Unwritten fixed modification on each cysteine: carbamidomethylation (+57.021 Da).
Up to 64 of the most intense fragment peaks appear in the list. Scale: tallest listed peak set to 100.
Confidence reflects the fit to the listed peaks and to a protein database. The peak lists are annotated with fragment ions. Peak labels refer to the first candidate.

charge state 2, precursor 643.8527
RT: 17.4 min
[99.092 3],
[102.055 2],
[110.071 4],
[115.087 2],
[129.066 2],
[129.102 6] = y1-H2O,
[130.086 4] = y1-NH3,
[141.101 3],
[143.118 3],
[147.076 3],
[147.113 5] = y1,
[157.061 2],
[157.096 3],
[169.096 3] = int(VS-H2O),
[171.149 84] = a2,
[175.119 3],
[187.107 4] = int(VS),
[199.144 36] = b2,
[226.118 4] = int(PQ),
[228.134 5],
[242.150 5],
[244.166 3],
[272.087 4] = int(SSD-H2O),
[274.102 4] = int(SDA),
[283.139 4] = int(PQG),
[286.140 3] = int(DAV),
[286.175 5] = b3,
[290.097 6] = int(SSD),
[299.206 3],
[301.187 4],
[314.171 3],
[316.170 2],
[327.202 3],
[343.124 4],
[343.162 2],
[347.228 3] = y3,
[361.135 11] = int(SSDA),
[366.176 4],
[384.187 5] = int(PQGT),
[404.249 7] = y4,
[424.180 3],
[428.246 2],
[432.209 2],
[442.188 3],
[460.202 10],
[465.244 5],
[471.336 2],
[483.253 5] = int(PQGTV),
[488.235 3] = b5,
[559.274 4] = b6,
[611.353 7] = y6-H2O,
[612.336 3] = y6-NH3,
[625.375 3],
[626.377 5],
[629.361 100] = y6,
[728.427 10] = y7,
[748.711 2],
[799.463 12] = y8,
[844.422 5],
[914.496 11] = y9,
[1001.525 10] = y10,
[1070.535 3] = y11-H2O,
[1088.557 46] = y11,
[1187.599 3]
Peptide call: VVSSDAVPQGTVK 0.99
Monoisotopic mass: 1285.6878 Da; Mass error: +2.4 ppm; Share of listed intensity explained: 78%; Bonds covered: 9 of 12; Protein match: G5 domain protein (HMP0721_0569, E6MEY6); Location: 180-192; Measured neutral mass: 1285.691 Da; Residues the ladder does not order: P8-Q9, T11-V12

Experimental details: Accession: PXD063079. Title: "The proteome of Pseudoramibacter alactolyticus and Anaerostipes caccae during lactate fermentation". The study's record names Anaerostipes caccae and Pseudoramibacter alactolyticus. Proteomics of the chain-elongating bacteria Pseudoramibacter alactolyticus and Anaerostipes caccae grown on lactate with added acetate. For P. alactolyticus, the effect of leaving out acetate on the soluble proteome was also tested by comparing cultures grown on lactate with and without acetate. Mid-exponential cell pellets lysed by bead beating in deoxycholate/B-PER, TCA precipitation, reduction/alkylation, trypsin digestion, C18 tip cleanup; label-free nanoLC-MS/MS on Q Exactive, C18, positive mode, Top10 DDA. Recorded for this sample: material: cells; time: mid-exponential phase. The proteins had been digested by trypsin. These are HCD spectra acquired on Q Exactive.